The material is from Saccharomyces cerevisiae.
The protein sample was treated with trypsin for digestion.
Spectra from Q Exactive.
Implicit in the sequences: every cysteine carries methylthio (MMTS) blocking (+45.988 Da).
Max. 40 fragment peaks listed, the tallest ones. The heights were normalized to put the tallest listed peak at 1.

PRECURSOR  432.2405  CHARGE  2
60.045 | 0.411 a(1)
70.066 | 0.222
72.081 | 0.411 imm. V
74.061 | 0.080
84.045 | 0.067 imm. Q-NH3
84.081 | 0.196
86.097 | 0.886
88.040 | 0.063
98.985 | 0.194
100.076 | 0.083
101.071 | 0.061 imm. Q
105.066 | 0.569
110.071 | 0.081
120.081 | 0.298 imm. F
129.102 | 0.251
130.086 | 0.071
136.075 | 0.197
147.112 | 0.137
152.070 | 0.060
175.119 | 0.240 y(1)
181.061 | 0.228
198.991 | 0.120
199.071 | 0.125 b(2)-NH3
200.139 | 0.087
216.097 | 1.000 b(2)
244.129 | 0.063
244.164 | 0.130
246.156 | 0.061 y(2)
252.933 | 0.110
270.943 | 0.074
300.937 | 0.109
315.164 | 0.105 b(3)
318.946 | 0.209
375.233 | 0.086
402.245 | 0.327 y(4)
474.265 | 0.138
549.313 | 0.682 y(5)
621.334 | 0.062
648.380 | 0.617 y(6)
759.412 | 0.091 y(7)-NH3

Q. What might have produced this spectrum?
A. SQVFGVAR
Confidence: firm